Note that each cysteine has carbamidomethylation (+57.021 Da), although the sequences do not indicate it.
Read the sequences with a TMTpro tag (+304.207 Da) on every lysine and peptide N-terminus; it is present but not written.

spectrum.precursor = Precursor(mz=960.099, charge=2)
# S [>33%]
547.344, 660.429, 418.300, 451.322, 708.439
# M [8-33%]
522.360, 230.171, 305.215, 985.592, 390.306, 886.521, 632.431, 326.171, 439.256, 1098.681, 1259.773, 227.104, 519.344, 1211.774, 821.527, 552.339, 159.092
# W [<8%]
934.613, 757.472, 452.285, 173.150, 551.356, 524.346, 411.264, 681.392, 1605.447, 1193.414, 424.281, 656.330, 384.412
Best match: IEIPEVLLWAK [high, 99%]
Molecular formula: C80[13C]14H153N15[15N]4O22
Share of listed intensity explained: 87%
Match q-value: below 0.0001
Order not fixed by the main ion series: P4-E5
Annotated peaks:
159.09: imm. W
227.10: internal PE
305.22: whole tag
326.17: internal PEV
390.31: a(1)
418.30: b(1)
439.26: internal IPEV
451.32: y(1)
519.34: a(2)
522.36: y(2)
547.34: b(2)
552.34: internal PEVLL
632.43: a(3)
660.43: b(3)
708.44: y(3)
821.53: y(4)
886.52: b(5)
934.61: y(5)
985.59: b(6)
1098.68: b(7)
1211.77: b(8)
1259.77: y(8)

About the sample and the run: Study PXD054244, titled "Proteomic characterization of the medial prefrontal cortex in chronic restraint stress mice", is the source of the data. Origin (species): Mus musculus. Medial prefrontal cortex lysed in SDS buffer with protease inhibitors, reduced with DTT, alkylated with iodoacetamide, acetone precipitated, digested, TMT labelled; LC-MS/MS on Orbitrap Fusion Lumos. Proteins were cut into peptides with trypsin. The spectra were recorded on Orbitrap Fusion Lumos.